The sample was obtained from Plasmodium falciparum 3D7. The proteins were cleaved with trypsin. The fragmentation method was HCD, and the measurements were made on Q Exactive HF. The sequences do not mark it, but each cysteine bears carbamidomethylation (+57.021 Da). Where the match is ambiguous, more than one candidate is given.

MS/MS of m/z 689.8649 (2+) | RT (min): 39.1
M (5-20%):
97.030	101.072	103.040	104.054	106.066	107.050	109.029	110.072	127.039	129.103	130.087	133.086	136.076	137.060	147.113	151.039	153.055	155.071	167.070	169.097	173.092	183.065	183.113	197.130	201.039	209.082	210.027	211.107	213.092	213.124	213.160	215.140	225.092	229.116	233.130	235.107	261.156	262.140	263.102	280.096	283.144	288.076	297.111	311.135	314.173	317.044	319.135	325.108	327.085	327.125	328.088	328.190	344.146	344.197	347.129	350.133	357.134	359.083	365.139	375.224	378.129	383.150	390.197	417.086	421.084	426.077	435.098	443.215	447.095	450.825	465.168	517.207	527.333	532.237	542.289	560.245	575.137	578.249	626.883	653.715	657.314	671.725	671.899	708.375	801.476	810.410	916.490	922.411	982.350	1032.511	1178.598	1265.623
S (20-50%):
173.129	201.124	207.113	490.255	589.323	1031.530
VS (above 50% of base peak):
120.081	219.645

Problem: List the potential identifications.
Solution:
- ISFDDIVVDLDK | 90%

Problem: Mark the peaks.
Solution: y1+ = 147.113, y2+ = 262.140, y3+ = 375.224, y4+ = 490.255, y5+ = 589.323, y7+ = 801.476, y8+ = 916.490, y9+ = 1031.530, y10+ = 1178.598, y11+ = 1265.623, b2+ = 201.124, b5+ = 578.249, y1-H2O+ = 129.103, y1-NH3+ = 130.087, b2-H2O+ = 183.113, b5-H2O+ = 560.245, a2+ = 173.129, int. VVD = 314.173, int. DIV = 328.190, int. DDI = 344.146, int. SFD = 350.133, int. FDD = 378.129, int. DDIV = 443.215, imm(F) = 120.081

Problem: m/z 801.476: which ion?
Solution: m/z 801.476 is assigned as y7+, that is, the last 7 residues (IVVDLDK), charge 1+.

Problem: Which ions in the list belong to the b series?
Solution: b2 and b5.

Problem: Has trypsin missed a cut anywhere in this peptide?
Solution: Zero missed sites.